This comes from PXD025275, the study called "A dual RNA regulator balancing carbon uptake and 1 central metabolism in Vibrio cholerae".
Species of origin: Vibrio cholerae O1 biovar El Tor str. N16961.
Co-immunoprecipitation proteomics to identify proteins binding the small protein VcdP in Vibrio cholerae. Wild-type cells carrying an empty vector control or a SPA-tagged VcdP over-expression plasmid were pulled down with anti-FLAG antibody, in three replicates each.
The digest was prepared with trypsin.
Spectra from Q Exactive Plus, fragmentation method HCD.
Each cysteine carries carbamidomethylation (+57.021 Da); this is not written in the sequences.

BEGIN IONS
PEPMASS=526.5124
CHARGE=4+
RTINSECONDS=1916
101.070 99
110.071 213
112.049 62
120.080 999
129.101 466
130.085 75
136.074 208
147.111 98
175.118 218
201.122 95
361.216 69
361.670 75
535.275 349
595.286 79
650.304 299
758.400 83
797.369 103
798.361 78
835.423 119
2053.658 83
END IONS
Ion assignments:
imm. F	120.080
y5+	535.275
y6+	650.304
y1+	175.118
imm. H	110.071
imm. Y	136.074
b7+	835.423
y7+	797.369
imm. Q	101.070
TV internal	201.122
b11-H2O++	595.286
b6++	361.670
y3+	361.216
Best hit: VHYHGQLVDGTVFDSSVSR (0.90)
Formula: C92H139N27O30
Monoisotopic mass: 2102.0181 Da
Matched intensity: 76%
Bond coverage: 7 of 18
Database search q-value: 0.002
Stretches of unproven order: V1-Q6, V8-V12, V17-S18